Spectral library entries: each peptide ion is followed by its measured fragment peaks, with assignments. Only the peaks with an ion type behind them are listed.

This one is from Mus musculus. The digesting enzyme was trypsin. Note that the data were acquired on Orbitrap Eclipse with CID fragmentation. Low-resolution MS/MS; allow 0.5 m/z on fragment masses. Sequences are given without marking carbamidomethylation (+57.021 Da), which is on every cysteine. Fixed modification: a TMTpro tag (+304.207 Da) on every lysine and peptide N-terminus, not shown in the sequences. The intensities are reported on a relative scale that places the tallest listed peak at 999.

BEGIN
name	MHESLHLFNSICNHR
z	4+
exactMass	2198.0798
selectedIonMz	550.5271
> (175.15,32) <y1>
> (293.73,116) <y4^2>
> (312.30,36) <y2>
> (426.26,165) <y3>
> (427.25,26) <y3 isotope>
> (451.68,80) <b5^2>
> (501.22,597) <b10^3>
> (520.27,102) <b6^2>
> (524.54,354) <y8^2>
> (538.84,157) <b11^3>
> (577.12,150) <b7^2>
> (586.30,999) <y4>
> (587.45,359) <y4 isotope>
> (649.45,138) <y10^2>
> (650.44,151) <b8^2>
> (699.41,63) <y5>
> (707.73,173) <b9^2>
> (741.87,346) <b10-H2O^2>
> (750.96,608) <b10^2>
> (786.37,45) <y6>
> (787.33,23) <y6 isotope>
> (807.35,101) <b11^2>
END
Estimated confidence: high